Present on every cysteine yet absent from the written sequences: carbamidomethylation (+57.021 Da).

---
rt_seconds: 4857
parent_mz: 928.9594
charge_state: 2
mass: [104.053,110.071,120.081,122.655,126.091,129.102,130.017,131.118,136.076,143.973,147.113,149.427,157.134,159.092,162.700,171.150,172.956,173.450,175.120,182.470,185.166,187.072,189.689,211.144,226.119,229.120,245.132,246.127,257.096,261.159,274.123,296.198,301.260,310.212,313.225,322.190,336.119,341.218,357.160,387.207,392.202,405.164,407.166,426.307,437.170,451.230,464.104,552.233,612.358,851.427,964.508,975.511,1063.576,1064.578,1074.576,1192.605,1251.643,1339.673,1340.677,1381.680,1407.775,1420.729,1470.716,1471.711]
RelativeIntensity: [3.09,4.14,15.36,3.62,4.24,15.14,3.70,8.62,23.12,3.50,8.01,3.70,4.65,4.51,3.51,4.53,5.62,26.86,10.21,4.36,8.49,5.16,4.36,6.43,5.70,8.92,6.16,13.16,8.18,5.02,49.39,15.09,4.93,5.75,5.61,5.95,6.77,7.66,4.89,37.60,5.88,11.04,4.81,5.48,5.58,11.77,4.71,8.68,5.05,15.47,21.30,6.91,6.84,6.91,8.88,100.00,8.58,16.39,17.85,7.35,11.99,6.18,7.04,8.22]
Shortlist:
#1 LCIMFPMIATIDEFR	secure
Formula: C84H133N19O22S3
Theoretical neutral mass: 1855.9035 Da
Precursor error: +0.4 ppm
Explained intensity: 54%
Bonds covered: 9 of 14
Order taken from the database: L1-C2, P6-M7, A9-D12
Ion assignments: 175.120 = y1, 322.190 = y2, 451.230 = y3, 851.427 = y7, 964.508 = y8, 1192.605 = y10, 1339.673 = y11, 1470.716 = y12, 274.123 = b2, 387.207 = b3, 246.127 = a2, 229.120 = int(ID), 245.132 = int(IM), 392.202 = int(IMF), 405.164 = int(CIM), 552.233 = int(CIMF), 104.053 = immonium M, 120.081 = immonium F, 1340.677 = y11 iso1, 1471.711 = y12 iso1

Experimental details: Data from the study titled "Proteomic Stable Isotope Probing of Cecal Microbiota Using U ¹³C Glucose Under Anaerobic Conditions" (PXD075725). The protein sample was treated with trypsin for digestion. Acquired on Orbitrap Fusion Lumos with HCD.